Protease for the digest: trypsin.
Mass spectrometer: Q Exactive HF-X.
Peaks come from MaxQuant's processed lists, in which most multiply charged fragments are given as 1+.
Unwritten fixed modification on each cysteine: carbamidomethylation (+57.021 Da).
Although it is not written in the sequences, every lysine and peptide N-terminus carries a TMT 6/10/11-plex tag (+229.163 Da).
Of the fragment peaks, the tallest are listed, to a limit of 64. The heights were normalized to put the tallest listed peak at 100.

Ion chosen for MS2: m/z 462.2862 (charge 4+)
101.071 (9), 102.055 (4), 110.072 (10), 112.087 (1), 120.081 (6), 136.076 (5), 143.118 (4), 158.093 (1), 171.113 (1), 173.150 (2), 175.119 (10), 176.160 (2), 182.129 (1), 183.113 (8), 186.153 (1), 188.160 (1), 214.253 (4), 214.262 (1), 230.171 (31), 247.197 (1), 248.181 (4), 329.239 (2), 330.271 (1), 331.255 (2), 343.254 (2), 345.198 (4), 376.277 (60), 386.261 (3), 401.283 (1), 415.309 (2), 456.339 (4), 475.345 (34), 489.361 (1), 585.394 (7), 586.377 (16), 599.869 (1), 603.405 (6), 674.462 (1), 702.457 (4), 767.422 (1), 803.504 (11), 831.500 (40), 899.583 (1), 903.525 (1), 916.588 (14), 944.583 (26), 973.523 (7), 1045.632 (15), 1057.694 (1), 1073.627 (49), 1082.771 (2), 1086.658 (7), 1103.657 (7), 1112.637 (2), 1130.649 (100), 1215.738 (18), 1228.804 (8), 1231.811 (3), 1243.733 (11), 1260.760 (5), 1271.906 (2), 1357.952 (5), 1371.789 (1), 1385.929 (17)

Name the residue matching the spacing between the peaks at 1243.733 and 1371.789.
The difference is 128.056, which corresponds to glutamine (Q), residue mass 128.059.

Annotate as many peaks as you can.
m/z 376.277: y1
m/z 475.345: y2
m/z 603.405: y3
m/z 345.198: b1
m/z 702.457: b2
m/z 831.500: b3
m/z 944.583: b4
m/z 1073.627: b5
m/z 1130.649: b6
m/z 1243.733: b7
m/z 1371.789: b8
m/z 585.394: y3-H2O
m/z 586.377: y3-NH3
m/z 1112.637: b6-H2O
m/z 674.462: a2
m/z 803.504: a3
m/z 916.588: a4
m/z 1045.632: a5
m/z 1215.738: a7
m/z 143.118: int GL-CO
m/z 171.113: int GL
m/z 101.071: Q immonium
m/z 102.055: E immonium
m/z 230.171: tag ion

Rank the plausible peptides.
- DKELEGLQVK	99%

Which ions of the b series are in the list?
b1, b2, b3, b4, b5, b6, b7 and b8.

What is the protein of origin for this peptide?
Alpha-taxilin (TXLNA, P40222), residues 454 to 463.

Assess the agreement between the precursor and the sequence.
The m/z calculates to 462.2868, so the error is -1.2 ppm.

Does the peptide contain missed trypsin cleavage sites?
1, namely after K2.